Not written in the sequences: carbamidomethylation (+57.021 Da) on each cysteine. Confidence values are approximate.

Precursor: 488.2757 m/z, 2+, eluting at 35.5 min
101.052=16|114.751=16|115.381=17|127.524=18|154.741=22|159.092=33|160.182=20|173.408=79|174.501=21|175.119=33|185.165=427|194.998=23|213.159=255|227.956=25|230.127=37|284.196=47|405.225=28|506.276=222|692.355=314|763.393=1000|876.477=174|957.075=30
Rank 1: VLAWTMVR
Posterior probability: 0.99
Explained intensity: 89%
Source protein: Chaperonin GroEL (groL2, A0A0D8FWT3)
Species: Ferrimicrobium acidiphilum
Precursor neutral mass: 974.537 Da
Order taken from the database: M6-V7
Peak annotations:
m/z 159.092: Imm-W
m/z 175.119: y1
m/z 185.165: a2
m/z 213.159: b2
m/z 284.196: b3
m/z 405.225: y3
m/z 506.276: y4
m/z 692.355: y5
m/z 763.393: y6
m/z 876.477: y7

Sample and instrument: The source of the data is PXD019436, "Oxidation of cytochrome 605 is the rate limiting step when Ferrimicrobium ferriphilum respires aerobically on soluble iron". The biological material was derived from Ferrimicrobium acidiphilum DSM 19497. Sample details: strain: DSM 19497; material: cells. Digestion enzyme: trypsin. Instrument = Orbitrap Fusion; fragmentation = HCD.